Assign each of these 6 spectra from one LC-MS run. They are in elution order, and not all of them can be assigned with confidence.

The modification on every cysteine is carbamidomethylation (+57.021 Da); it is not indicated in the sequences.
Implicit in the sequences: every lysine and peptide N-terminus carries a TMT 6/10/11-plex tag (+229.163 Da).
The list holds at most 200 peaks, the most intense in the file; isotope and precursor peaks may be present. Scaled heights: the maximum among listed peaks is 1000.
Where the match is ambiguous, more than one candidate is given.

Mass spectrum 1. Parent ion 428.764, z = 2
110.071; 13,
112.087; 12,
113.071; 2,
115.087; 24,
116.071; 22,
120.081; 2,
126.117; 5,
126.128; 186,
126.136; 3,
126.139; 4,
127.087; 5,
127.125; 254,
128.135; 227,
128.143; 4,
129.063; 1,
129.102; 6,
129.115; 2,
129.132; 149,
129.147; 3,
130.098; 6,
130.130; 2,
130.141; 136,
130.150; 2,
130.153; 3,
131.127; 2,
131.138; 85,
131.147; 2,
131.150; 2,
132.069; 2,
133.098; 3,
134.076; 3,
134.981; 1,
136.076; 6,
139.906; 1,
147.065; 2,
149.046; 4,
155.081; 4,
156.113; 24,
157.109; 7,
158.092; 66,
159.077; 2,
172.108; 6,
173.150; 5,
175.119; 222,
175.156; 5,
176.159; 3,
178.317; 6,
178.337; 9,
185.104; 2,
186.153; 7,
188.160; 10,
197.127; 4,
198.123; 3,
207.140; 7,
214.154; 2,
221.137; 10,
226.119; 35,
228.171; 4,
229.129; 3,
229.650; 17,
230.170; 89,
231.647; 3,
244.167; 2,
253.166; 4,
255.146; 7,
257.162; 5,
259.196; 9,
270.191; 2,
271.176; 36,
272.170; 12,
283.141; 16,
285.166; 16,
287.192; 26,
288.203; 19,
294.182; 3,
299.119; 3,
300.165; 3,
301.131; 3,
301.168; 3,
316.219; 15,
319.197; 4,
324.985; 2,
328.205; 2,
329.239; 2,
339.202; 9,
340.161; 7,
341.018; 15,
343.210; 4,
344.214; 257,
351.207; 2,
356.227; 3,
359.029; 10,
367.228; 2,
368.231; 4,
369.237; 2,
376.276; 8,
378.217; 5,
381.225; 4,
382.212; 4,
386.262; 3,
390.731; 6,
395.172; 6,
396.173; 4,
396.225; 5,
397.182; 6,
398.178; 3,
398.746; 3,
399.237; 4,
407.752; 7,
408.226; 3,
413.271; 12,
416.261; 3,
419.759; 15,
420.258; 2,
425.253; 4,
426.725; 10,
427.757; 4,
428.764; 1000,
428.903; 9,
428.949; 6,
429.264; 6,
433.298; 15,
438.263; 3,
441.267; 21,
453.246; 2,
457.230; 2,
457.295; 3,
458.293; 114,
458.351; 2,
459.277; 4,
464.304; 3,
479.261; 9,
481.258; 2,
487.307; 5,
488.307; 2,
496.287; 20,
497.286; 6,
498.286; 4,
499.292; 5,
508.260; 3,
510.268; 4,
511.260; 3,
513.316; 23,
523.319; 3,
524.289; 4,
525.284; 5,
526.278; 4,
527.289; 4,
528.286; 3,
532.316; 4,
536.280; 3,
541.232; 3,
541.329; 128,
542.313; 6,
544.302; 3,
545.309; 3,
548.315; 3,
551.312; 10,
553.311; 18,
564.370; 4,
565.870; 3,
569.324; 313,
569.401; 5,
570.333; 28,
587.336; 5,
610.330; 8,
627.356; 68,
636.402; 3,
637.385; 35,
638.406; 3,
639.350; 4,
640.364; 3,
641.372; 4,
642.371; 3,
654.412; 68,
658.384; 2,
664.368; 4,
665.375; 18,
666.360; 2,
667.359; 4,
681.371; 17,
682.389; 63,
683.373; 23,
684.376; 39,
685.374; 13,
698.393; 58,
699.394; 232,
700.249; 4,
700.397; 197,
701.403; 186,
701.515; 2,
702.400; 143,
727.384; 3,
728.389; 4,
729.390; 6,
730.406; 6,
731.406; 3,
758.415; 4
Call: GGLGAPR, less likely, 15%; or GGIGAPR, less likely, 15%
Observed mass: 855.513 Da
Peaks accounted for for the first candidate:
* 175.12 = y1
* 272.17 = y2
* 343.21 = y3
* 513.32 = y5
* 257.16 = y5 2+
* 287.19 = b1
* 344.21 = b2
* 457.30 = b3
* 157.11 = y1-H2O
* 158.09 = y1-NH3
* 255.15 = y2-NH3
* 496.29 = y5-NH3
* 553.31 = y6-NH3
* 259.20 = a1
* 316.22 = a2
* 419.76 = precursor-H2O 2+
* 428.76 = precursor 2+
* 226.12 = int. GAP
* 339.20 = int. LGAP
* 112.09 = immonium R-NH3
* 129.12 = immonium R
* 230.17 = whole tag
* 126.12 = reporter
* 126.13 = reporter
* 126.14 = reporter
* 127.13 = reporter
* 128.14 = reporter
* 128.14 = reporter
* 129.13 = reporter
* 130.13 = reporter
* 130.14 = reporter
* 131.14 = reporter
* 131.15 = reporter
* 131.15 = reporter
* 420.26 = precursor-H2O 2+ isotope
* 429.26 = precursor 2+ isotope
* 497.29 = y5-NH3 isotope
* 498.29 = y5-NH3 2nd isotope

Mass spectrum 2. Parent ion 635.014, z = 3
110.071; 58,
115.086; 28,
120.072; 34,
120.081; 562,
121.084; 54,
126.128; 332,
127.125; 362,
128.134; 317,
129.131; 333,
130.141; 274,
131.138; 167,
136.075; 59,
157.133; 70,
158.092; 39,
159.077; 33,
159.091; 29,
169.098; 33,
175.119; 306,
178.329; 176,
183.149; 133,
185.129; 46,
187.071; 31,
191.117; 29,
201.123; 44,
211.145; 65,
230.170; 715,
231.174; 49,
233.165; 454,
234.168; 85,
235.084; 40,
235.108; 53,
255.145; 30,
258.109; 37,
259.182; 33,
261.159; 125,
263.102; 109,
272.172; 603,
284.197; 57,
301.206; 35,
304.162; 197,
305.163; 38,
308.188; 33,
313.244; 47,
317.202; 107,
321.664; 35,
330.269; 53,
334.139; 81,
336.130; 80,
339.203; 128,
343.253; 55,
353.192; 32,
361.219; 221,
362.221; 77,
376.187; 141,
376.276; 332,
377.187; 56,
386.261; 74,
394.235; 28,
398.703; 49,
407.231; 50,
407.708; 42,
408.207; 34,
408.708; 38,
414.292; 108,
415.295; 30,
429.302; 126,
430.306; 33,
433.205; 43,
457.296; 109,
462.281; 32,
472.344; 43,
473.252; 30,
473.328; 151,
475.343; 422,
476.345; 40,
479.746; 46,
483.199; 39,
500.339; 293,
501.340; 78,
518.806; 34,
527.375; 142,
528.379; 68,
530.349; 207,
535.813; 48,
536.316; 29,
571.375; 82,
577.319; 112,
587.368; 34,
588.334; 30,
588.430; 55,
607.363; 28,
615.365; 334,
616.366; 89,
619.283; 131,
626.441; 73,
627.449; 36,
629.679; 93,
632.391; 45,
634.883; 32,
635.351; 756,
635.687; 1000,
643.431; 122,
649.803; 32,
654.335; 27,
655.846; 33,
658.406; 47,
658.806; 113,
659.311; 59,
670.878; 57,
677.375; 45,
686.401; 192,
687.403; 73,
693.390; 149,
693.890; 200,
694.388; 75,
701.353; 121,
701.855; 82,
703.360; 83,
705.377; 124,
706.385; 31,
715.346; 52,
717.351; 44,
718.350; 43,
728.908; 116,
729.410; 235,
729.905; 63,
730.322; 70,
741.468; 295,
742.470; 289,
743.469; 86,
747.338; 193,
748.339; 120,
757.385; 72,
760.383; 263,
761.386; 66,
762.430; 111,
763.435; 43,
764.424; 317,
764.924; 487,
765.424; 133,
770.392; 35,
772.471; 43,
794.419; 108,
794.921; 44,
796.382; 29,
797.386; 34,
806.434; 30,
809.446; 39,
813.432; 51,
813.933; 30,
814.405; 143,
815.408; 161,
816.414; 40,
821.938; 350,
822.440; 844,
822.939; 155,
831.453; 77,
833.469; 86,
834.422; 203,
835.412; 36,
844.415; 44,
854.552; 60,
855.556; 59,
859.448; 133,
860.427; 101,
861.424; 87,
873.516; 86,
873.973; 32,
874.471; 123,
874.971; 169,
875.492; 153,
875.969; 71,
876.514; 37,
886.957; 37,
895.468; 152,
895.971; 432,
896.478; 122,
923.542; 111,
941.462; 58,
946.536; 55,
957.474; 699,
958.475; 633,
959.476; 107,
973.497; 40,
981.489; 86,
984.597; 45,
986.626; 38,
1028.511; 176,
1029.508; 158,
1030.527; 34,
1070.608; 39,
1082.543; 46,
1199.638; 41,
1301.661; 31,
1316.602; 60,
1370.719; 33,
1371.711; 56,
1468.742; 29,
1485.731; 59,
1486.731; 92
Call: no reliable match
Observed mass: 1902.020 Da

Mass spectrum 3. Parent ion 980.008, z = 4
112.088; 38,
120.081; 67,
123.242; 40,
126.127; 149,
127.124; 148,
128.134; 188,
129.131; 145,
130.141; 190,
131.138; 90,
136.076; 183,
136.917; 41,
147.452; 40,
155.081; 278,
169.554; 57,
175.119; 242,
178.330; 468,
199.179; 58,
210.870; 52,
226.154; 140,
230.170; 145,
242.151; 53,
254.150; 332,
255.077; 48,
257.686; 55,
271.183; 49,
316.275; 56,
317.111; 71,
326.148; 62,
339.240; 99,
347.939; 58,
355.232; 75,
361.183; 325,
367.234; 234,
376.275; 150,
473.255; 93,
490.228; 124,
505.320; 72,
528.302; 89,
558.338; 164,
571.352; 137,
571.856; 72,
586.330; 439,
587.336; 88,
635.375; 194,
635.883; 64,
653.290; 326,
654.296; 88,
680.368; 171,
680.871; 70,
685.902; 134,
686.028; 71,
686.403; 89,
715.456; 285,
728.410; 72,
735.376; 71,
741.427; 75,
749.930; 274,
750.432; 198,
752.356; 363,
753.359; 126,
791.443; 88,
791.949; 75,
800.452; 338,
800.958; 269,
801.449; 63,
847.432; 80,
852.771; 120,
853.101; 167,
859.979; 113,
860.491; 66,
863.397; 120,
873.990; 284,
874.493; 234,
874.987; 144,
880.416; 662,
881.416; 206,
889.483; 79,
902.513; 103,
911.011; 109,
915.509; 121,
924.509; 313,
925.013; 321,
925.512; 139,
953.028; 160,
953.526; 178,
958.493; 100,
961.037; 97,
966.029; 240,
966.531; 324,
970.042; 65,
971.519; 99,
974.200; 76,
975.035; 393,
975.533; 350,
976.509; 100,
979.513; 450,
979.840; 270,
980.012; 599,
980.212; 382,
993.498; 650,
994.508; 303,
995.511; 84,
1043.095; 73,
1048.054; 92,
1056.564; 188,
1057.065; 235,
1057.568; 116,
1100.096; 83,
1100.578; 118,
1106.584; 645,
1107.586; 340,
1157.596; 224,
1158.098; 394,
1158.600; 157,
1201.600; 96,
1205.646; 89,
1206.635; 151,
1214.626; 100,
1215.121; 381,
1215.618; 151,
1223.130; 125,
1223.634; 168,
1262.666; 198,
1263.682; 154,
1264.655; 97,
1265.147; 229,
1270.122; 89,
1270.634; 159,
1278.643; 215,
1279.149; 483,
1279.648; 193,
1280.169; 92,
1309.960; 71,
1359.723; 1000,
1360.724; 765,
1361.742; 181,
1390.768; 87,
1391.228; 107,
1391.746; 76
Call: unknown
Observed mass: 3916.003 Da

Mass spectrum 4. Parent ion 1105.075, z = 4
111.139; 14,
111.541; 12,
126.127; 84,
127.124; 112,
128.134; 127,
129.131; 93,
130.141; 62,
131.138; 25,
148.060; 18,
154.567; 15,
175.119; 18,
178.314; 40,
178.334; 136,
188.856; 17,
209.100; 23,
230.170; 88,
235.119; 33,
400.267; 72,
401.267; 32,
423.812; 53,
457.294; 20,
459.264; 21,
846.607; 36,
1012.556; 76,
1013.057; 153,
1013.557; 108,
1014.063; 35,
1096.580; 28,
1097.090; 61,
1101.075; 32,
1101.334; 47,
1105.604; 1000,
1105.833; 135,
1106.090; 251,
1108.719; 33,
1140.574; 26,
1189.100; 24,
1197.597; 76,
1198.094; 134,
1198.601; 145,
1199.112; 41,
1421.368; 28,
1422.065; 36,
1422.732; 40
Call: not identified
Observed mass: 4416.271 Da

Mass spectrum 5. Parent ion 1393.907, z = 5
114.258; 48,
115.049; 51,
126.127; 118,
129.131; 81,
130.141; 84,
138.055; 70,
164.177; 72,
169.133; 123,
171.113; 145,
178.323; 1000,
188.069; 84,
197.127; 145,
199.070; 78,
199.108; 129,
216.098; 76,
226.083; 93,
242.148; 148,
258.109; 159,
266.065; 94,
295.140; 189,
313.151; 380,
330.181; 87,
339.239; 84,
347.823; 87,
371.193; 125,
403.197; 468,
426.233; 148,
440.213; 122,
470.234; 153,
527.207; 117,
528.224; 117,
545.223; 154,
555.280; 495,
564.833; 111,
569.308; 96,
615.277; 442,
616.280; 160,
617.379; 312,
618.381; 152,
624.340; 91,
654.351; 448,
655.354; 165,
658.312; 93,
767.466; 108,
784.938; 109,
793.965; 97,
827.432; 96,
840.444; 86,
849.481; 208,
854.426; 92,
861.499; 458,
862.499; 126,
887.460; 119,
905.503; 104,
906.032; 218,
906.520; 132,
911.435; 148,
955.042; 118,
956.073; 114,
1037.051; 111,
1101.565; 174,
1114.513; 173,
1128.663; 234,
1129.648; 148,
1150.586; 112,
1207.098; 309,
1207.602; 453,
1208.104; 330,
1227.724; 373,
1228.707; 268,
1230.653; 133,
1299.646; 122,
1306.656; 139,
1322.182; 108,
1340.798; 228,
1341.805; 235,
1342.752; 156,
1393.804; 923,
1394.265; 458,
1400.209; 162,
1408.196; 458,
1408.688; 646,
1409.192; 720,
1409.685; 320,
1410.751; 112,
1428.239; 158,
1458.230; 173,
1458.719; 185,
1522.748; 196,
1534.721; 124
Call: unassigned
Observed mass: 6964.499 Da

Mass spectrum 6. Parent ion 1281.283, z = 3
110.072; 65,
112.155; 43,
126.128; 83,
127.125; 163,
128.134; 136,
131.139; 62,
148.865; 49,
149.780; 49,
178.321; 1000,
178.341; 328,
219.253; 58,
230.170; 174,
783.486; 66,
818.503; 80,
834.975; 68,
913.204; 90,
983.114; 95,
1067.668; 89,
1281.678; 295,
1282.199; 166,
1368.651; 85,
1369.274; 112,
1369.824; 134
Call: not identified
Observed mass: 3840.827 Da

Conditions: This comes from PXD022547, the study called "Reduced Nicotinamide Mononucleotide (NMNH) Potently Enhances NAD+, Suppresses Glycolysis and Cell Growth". The sample material stems from Homo sapiens. Experimental condition: material: cultured cells. Proteins were subjected to digestion with trypsin. Note that the data were acquired on Orbitrap Fusion Lumos with HCD fragmentation.